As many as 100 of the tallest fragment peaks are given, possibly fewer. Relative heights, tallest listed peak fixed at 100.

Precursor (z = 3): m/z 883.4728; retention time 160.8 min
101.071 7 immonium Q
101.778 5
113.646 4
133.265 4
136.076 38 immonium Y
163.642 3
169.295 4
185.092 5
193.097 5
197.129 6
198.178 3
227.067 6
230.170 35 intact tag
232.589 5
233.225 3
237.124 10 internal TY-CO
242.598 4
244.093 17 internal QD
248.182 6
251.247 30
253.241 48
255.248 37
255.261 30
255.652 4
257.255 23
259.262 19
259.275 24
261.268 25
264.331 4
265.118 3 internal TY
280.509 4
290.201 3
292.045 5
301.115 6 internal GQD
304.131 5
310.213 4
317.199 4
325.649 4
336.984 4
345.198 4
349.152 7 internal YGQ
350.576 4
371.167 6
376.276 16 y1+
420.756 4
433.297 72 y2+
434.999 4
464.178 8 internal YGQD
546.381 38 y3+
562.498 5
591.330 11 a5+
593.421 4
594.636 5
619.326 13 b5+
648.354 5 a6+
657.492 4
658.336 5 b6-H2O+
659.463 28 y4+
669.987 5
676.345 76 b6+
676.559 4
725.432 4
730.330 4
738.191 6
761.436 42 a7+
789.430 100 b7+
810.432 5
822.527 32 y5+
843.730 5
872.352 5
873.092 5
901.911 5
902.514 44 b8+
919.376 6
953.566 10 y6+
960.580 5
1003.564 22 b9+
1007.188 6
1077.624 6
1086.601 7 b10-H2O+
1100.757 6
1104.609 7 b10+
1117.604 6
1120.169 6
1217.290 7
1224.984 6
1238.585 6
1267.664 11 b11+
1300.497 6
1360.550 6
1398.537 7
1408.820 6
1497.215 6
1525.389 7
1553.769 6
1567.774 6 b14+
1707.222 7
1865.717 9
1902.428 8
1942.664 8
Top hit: [+229.1629]-GGSTSGLLTTYGQDQMYLLGK[+229.1629]
Chance of being right: 99%
Modifications: a TMT 6/10/11-plex tag on the N-terminus and a TMT 6/10/11-plex tag on K21
Molecular formula: C111[13C]8H192N26[15N]2O37S
Mass error: +1.2 ppm
Cleavages seen: 14 of 20
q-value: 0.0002

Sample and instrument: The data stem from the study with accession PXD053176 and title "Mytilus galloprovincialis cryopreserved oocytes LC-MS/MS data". The sample derives from Mytilus galloprovincialis. Experimental condition: material: oocytes; multiplexed conditions: seawater control, DMSO 1.5 M, ethylene glycol 1.5 M, each cryoprotectant with flash freezing or monitored slow freezing; fraction: 6. Enzymatic digestion was performed using trypsin. Spectra were acquired on LTQ Orbitrap Elite.